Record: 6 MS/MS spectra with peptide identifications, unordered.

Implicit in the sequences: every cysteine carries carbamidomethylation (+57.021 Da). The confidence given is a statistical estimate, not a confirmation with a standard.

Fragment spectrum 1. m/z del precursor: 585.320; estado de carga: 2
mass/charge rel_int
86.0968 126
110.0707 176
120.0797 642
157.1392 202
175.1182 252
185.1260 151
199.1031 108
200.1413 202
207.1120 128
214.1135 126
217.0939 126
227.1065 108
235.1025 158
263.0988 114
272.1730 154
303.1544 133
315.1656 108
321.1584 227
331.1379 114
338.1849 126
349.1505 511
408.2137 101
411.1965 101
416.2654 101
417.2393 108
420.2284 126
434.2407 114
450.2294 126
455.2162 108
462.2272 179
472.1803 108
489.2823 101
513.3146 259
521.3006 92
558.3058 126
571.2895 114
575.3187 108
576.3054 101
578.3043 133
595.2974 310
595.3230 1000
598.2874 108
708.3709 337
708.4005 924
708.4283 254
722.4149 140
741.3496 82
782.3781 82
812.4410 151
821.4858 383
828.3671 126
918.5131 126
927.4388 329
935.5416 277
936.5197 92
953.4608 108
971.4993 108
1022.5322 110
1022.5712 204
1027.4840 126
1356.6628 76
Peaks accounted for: 175.1182 -> y1, 338.1849 -> y2, 595.3230 -> y5, 708.4005 -> y6, 821.4858 -> y7, 935.5416 -> y8, 1022.5712 -> y9, 349.1505 -> b3, 462.2272 -> b4, 575.3187 -> b5, 420.2284 -> y3-NH3, 578.3043 -> y5-NH3, 918.5131 -> y8-NH3, 217.0939 -> b2-H2O, 331.1379 -> b3-H2O, 207.1120 -> a2, 321.1584 -> a3, 434.2407 -> a4, 576.3054 -> precursor-H2O(2+), 315.1656 -> SNL internal, 86.0968 -> imm(L/I), 120.0797 -> imm(F)
Potential peptides:
  FSNLLGTVYR: 99%
Calculated mass: 1168.6241 Da; Protein match: Periodic tryptophan protein 2 homolog (PWP2, Q15269); Position in protein: 7-16

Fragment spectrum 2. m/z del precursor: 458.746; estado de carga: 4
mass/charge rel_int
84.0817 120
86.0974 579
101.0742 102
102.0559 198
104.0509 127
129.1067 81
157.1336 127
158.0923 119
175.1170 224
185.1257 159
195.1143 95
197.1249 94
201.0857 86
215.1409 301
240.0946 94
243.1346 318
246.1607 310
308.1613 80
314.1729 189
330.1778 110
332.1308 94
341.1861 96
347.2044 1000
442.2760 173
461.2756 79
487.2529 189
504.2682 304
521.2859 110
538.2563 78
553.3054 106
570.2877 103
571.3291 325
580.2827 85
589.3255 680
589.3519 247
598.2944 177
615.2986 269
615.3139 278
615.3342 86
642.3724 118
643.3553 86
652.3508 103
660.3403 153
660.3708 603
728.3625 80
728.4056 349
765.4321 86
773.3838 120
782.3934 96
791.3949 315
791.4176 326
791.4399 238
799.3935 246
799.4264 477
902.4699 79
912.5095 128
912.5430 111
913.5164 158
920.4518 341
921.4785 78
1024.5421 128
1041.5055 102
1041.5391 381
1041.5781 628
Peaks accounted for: 175.1170 -> y1, 246.1607 -> y2, 347.2044 -> y3, 589.3255 -> y5, 660.3708 -> y6, 791.4176 -> y7, 920.4518 -> y8, 487.2529 -> b4, 615.3139 -> b5, 308.1613 -> b5(2+), 728.4056 -> b6, 799.4264 -> b7, 912.5095 -> b8, 1041.5391 -> b9, 521.2859 -> b9(2+), 158.0923 -> y1-NH3, 330.1778 -> y3-NH3, 442.2760 -> y4-H2O, 571.3291 -> y5-H2O, 773.3838 -> y7-H2O, 341.1861 -> b3-NH3, 598.2944 -> b5-NH3, 782.3934 -> b7-NH3, 1024.5421 -> b9-NH3, 201.0857 -> AE internal, 215.1409 -> LT internal, 243.1346 -> LE internal, 314.1729 -> ALE internal, 332.1308 -> EMA internal, 84.0817 -> imm(K-NH3), 86.0974 -> imm(L/I), 102.0559 -> imm(E), 104.0509 -> imm(M)
Potential peptides:
  KTQEQLALEMAELTAR: 99%
Calculated mass: 1830.9509 Da; Protein match: Moesin (MSN, P26038); Position in protein: 412-427

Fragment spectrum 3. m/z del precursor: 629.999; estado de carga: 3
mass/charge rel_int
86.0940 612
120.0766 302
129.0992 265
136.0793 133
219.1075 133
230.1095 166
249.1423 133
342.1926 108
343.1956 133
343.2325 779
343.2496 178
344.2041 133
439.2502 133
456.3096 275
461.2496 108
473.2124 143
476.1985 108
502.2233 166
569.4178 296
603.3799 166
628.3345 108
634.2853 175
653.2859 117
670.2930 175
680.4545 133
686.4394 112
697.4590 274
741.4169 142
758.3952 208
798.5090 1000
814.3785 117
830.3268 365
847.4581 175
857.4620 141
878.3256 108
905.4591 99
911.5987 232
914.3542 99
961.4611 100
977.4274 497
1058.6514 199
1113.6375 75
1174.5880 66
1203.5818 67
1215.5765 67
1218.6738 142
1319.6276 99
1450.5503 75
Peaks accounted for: 343.2325 -> y3, 456.3096 -> y4, 697.4590 -> y6, 798.5090 -> y7, 911.5987 -> y8, 1058.6514 -> y9, 1218.6738 -> y10, 670.2930 -> b7, 830.3268 -> b8, 343.1956 -> ITQ internal, 86.0940 -> imm(L/I)
Potential peptides:
  GVACNPACFITQLLPVK: 90%
Calculated mass: 1886.9747 Da; Protein match: Alpha-galactosidase A (GLA, P06280); Position in protein: 375-391

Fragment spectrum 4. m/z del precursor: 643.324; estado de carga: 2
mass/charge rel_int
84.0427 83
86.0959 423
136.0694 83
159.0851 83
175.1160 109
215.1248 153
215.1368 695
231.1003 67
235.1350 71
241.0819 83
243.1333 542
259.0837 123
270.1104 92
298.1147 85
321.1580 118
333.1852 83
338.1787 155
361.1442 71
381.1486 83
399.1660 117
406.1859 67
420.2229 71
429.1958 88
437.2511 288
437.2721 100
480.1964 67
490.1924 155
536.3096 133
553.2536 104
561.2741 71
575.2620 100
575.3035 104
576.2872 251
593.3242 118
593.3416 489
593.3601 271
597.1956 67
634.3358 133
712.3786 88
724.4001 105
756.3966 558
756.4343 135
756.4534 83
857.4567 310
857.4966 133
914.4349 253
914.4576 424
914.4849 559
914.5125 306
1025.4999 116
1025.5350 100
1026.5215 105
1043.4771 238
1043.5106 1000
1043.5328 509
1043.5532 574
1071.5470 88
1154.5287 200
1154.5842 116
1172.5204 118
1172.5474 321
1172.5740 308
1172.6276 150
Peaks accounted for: 175.1160 -> y1, 338.1787 -> y2, 437.2511 -> y3, 536.3096 -> y4, 593.3416 -> y5, 756.3966 -> y6, 857.4567 -> y7, 914.4849 -> y8, 1043.5106 -> y9, 1172.5474 -> y10, 243.1333 -> b2, 429.1958 -> b4, 321.1580 -> y2-NH3, 420.2229 -> y3-NH3, 1025.4999 -> y9-H2O, 1154.5287 -> y10-H2O, 215.1368 -> a2, 84.0427 -> imm(E-H2O), 86.0959 -> imm(L/I)
Potential peptides:
  IEEGTYGVVYR: 99%
Calculated mass: 1284.6350 Da

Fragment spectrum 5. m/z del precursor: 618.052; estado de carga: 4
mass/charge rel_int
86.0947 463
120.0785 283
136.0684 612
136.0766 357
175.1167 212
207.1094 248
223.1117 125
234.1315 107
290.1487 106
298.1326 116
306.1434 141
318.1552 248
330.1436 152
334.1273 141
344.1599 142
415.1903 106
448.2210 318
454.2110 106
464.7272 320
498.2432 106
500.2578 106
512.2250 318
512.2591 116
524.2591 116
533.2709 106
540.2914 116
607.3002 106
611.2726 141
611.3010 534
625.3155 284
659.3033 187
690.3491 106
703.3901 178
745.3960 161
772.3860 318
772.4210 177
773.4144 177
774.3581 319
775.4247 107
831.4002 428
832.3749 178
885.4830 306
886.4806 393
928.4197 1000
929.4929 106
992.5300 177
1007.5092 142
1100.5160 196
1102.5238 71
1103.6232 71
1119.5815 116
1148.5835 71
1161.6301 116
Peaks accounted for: 175.1167 -> y1, 611.3010 -> y4, 774.3581 -> y5, 928.4197 -> y7, 464.7272 -> y7(2+), 1100.5160 -> y9, 625.3155 -> b6, 772.3860 -> b7, 885.4830 -> b8, 1119.5815 -> b10, 607.3002 -> b6-H2O, 659.3033 -> PVEADF internal, 86.0947 -> imm(L/I), 120.0785 -> imm(F), 136.0766 -> imm(Y)
Potential peptides:
  IPVEADFLYAYSTAPGYYSWR: 90%
Calculated mass: 2468.1689 Da; Protein match: Caspase-3 (CASP3, P42574); Position in protein: 187-207

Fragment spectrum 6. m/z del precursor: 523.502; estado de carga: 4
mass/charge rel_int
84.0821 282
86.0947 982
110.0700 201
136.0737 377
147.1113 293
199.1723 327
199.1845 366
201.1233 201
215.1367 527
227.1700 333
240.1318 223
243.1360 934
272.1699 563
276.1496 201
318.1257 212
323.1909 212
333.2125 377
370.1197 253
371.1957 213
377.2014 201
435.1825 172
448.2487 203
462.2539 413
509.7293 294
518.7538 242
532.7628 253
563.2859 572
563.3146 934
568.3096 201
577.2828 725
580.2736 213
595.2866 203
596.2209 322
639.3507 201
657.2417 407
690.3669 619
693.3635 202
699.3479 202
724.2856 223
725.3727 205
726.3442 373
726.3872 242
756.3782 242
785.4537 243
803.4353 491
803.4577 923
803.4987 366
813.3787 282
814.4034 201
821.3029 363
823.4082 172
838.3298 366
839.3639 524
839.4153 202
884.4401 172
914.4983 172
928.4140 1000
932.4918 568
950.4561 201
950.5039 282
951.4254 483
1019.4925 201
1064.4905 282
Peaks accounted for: 147.1113 -> y1, 333.2125 -> y3, 462.2539 -> y4, 563.3146 -> y5, 928.4140 -> y8, 693.3635 -> b6, 950.4561 -> b8, 1064.4905 -> b9, 532.7628 -> b9(2+), 84.0821 -> imm(K-NH3), 86.0947 -> imm(L/I), 110.0700 -> imm(H), 136.0737 -> imm(Y)
Potential peptides:
  LLEAHEEQNVDSYTESVK: 90%
Calculated mass: 2089.9804 Da; Protein match: Alpha-soluble NSF attachment protein (NAPA, P54920); Position in protein: 247-264

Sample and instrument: Sample organism: Homo sapiens. Shotgun proteome profiling of a human induced pluripotent stem cell line using a long monolithic silica C18 column without prefractionation. Replicate injections were measured to build a protein database; no experimental comparison is designed. Proteins were subjected to digestion with trypsin. The instrument in this experiment was TripleTOF 5600.